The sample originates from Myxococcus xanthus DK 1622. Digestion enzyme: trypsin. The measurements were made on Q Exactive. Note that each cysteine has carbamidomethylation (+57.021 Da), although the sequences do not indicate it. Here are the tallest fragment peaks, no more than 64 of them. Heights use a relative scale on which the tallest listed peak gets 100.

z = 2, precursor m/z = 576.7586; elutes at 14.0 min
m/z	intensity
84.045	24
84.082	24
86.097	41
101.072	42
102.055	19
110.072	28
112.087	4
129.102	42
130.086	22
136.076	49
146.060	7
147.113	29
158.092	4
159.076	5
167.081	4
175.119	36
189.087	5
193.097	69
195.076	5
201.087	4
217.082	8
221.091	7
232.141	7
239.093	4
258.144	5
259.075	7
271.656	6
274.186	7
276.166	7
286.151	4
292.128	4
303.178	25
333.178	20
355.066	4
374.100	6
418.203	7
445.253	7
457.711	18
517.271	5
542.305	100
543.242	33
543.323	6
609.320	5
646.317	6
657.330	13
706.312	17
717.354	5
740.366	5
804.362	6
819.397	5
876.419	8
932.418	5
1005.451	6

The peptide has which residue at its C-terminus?
R, arginine.

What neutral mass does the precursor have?
Neutral mass: 1151.503 Da; formula: (m/z − 1.00728) × 2.

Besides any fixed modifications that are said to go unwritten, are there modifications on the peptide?
Yes, the peptide bears oxidation on M4.

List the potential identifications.
- GYQM(ox)DPGNVR (confident, 99%)

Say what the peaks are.
175.119 y1, 274.186 y2, 445.253 y4, 542.305 y5, 271.656 y5^2, 657.330 y6, 804.362 y7, 932.418 y8, 221.091 b2, 158.092 y1-17, 740.366 y7-64, 457.711 y8-18^2, 193.097 a2, 84.045 immonium Q-17, 101.072 immonium Q, 112.087 immonium R-17, 136.076 immonium Y

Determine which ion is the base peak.
You are looking at y5 at m/z 542.305, which corresponds to the last 5 residues (PGNVR), charge 1+.

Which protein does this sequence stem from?
Delta-aminolevulinic acid dehydratase (hemB, Q1D4Z5), residues 232 to 241.

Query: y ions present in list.
y1, y2, y4, y5, y6, y7 and y8.

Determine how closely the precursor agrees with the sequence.
We calculate m/z 576.7588, so the error is -0.3 ppm.